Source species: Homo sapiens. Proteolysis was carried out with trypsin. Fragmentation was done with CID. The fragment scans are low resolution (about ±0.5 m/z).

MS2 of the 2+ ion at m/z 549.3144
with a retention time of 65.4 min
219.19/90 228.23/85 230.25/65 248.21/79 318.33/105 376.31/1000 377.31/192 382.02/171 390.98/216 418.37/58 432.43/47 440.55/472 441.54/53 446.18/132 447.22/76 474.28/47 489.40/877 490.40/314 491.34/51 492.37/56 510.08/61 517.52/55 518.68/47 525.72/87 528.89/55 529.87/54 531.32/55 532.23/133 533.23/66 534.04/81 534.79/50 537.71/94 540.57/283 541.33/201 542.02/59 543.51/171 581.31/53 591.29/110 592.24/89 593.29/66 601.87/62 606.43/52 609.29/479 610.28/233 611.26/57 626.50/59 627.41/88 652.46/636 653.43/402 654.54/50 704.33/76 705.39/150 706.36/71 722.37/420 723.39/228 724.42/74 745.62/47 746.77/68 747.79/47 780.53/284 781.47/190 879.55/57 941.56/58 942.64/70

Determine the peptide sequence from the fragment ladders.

From precursor m/z 549.3144 and charge 2+, the neutral mass comes to 1096.614 Da.

y series, reading in from the C-terminus, initial value water plus a proton (19.018):
y1 376.31: +357.29 = K(+229.16)
y2 489.40: +113.09 = L/I
y3 652.46: +163.06 = Y
y4 780.53: +128.07 = Q
y5 879.55: +99.02 = V
The gap from the last y ion to the whole peptide (MH+) is 218.07, which corresponds to a gap that may be A + F, or A + M(+15.99), or M + S (this step gives no order)

b-ion series, N-terminus onward, starting at 1.007 (a proton):
b2 219.19: +218.18 = a gap that may be A + F, or A + M(+15.99), or M + S (this step gives no order)
b3 318.33: +99.14 = V
b4 446.18: +127.85 = Q
b5 609.29: +163.11 = Y
b6 722.37: +113.08 = L/I
From the last b ion to the whole peptide (MH+, less water): 357.24 = K(+229.16)

From these steps alone: <gap 218.18>VQYLK(tmt). L stands for leucine or isoleucine, which have the same mass.

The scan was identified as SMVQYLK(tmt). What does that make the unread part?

Gap 218.18 -> SM (218.073)
The whole peptide comes to 1096.615 Da, against 1096.614 measured.

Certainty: high
Annotation:
ion	m/z
y1+	376.31
y2+	489.40
y3+	652.46
y4+	780.53
y4++	390.98
y5+	879.55
y5++	440.55
b2+	219.19
b3+	318.33
b4+	446.18
b5+	609.29
b6+	722.37
b5-H2O+	591.29
b6-H2O+	704.33
b6-NH3+	705.39
a5+	581.31
prec-H2O++	540.57
y1+ 13C	377.31
y2+ 13C	490.40
b5+ 13C	610.28
b6-NH3+ 13C	706.36
b6+ 13C	723.39